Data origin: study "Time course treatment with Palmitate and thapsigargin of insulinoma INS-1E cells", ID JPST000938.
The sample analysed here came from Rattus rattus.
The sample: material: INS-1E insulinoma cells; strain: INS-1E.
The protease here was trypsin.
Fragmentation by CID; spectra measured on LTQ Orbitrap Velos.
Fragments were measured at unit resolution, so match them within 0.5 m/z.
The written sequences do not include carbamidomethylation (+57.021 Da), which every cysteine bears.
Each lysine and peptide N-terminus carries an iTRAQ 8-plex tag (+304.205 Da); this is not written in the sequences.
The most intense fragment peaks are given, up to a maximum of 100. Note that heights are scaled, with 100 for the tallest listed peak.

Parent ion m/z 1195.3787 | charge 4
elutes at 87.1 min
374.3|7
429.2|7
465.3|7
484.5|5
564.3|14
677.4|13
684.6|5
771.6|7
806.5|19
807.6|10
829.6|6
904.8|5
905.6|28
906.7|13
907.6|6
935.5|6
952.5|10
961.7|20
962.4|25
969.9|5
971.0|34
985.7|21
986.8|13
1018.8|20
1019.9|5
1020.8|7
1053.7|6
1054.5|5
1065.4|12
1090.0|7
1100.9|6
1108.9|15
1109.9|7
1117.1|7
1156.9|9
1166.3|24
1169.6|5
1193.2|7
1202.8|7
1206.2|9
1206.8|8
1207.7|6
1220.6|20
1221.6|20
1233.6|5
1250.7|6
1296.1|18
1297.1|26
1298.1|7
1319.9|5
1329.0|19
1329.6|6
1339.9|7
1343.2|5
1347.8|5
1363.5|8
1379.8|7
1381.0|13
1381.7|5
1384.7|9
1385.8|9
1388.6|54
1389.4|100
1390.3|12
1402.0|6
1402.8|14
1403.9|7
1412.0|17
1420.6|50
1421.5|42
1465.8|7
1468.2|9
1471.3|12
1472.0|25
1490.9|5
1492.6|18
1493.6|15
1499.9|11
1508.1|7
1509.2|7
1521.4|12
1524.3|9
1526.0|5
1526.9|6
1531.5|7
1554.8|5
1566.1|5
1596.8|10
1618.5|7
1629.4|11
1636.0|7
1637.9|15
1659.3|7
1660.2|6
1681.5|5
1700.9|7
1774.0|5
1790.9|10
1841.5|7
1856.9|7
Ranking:
* CVLEVISDSLSKPSPM[Oxidation]PVSPECLETLQGDERVLSILR (confidence 90%)
Modified residues: oxidation on M16 | Molecular formula: C192[13C]14H349N53[15N]2O67S3 | Calculated mass: 4777.5165 Da | Matched intensity: 27% | Backbone bonds with an ion: 11 of 36 | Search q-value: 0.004 | Protein match: Chromogranin-A (Chga, P10354) | Position in protein: 35-71 | Observed mass: 4777.486 Da | Stretches of unproven order: S7-D8, S9-K12, P13-M16, P17-E24, T25-D29, E30-R37
Peak identities: 985.7 [y8] | 1499.9 [y13] | 1206.2 [y21++] | 1420.6 [y25++] | 465.3 [b1] | 564.3 [b2] | 677.4 [b3] | 806.5 [b4] | 905.6 [b5] | 1018.8 [b6] | 1220.6 [b8] | 971.0 [b12++] | 1381.0 [y12-H2O] | 1202.8 [b8-H2O] | 1402.8 [b10-H2O] | 807.6 [b4 isotope] | 906.7 [b5 isotope] | 986.8 [y8 isotope] | 1019.9 [b6 isotope] | 1403.9 [b10-H2O isotope]